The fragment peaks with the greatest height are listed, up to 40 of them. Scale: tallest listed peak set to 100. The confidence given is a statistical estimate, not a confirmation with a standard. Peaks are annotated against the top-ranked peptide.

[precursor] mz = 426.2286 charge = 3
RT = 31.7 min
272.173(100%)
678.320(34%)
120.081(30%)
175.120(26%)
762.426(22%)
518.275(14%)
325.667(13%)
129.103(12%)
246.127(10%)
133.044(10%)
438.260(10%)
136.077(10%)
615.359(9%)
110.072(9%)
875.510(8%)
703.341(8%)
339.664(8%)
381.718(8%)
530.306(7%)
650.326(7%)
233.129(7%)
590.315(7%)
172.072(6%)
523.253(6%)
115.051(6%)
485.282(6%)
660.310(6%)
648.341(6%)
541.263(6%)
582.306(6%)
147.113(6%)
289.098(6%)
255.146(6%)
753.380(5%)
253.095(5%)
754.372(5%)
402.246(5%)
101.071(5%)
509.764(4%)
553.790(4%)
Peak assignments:
175.12 → y1
272.17 → y2
541.26 → b5
678.32 → b6
339.66 → b6++
255.15 → y2-NH3
523.25 → b5-H2O
660.31 → b6-H2O
650.33 → a6
253.10 → int(DH)
101.07 → immonium Q
110.07 → immonium H
Possible identities:
- [Gln->pyro-Glu]-QSVKDHIVDPR (90%)
Modified residues: cyclisation to pyroglutamate on the N-terminus | Molecular formula: C55H89N17O18 | Theoretical neutral mass: 1275.6571 Da | Mass error: +5.3 ppm | Cleavages seen: 4 of 10 | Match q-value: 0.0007 | Measured neutral mass: 1275.664 Da
Apparently also in the isolation window: GGGAC[Carbamidomethyl]LFNRPTK, 3+, precursor 426.55. Ions: b2 115.05, y1 147.11, b3 172.07, y5 615.36, y6 762.43, y7 875.51

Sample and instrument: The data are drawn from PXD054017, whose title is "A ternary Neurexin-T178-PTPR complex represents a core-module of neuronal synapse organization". The study covers Mus musculus and Rattus norvegicus. Enzymatic digestion was performed using trypsin. Method used for fragmentation: HCD.